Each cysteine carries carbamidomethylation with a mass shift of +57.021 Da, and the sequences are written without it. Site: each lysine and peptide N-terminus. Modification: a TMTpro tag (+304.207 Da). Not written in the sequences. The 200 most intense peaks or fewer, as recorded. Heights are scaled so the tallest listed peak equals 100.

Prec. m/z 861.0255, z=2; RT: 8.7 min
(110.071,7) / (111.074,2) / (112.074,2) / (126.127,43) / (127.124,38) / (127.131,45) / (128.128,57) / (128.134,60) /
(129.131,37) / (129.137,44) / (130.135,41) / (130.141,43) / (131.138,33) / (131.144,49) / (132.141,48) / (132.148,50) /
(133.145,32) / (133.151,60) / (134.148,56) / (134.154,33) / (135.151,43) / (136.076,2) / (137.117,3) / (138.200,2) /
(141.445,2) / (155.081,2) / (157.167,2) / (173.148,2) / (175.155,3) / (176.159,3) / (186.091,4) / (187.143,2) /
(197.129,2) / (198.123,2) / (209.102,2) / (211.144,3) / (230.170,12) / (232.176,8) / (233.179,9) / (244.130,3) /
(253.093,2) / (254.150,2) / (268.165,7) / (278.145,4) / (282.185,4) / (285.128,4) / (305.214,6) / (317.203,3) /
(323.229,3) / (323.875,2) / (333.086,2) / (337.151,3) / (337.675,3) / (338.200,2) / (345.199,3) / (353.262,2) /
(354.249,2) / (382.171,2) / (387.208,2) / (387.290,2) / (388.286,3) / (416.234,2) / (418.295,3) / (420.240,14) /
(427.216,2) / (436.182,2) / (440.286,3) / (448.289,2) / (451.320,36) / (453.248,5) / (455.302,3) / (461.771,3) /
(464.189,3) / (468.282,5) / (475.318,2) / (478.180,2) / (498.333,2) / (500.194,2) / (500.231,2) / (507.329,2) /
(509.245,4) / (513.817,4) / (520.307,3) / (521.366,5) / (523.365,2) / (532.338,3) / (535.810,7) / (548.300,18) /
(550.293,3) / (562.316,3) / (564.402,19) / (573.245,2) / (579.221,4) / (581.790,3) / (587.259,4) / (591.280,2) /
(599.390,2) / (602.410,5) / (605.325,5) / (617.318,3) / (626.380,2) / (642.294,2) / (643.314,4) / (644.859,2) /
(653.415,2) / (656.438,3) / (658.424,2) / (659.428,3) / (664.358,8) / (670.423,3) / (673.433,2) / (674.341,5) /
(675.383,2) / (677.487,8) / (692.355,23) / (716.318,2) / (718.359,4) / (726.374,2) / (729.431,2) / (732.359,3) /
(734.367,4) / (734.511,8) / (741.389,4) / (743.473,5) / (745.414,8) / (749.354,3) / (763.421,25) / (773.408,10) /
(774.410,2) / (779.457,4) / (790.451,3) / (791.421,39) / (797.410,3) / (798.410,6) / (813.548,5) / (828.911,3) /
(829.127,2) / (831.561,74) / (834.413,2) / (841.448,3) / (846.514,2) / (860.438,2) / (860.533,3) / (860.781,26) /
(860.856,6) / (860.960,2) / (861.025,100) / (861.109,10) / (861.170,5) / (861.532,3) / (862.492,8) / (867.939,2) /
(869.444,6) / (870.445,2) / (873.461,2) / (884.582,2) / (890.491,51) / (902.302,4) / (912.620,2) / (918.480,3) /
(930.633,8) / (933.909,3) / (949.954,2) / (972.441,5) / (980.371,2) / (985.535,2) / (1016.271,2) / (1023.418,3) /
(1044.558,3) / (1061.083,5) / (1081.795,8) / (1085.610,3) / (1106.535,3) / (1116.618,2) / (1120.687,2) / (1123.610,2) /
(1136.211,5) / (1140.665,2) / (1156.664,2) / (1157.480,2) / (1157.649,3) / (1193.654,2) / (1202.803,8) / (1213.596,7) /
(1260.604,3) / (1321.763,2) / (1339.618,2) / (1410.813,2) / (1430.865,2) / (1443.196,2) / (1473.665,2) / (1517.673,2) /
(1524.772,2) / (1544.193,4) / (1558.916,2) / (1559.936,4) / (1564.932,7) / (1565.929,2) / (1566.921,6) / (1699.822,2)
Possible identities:
1) DQGSVVPGLLK [near certain, 99%]
Modifications: only the fixed ones
Matched intensity: 71%
Cleavages seen: 10 of 10
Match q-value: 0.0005
Organism: Homo sapiens
Precursor neutral mass: 1720.036 Da
Residues whose order the peaks leave open: none
Fragment ions:
126.127 reporter
127.124 reporter
127.131 reporter
128.128 reporter
128.134 reporter
129.131 reporter
129.137 reporter
130.135 reporter
130.141 reporter
131.138 reporter
131.144 reporter
132.141 reporter
132.148 reporter
133.145 reporter
133.151 reporter
134.148 reporter
134.154 reporter
135.151 reporter
155.081 internal-PG
197.129 internal-VP
244.130 internal-GSV
254.150 internal-VPG
268.165 internal-PGL
305.214 whole tag
420.240 b1
451.320 y1
520.307 a2
548.300 b2
564.402 y2
605.325 b3
664.358 a4
674.341 b4-H2O
677.487 y3
692.355 b4
734.511 y4
773.408 b5-H2O
774.410 b5-H2O 13C
791.421 b5
831.561 y5
861.025 prec++
861.532 prec++ 13C
862.492 a6
873.461 b6-NH3
890.491 b6
930.633 y6
1044.558 b8
1157.649 b9

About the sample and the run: Sample organism: Homo sapiens. Recorded for this sample: run type: fraction series; material: spinal cord tissue; extract: high-pH reversed-phase peptide fraction; fraction: 06. Digestion was done with trypsin. Acquired on Orbitrap Astral with HCD.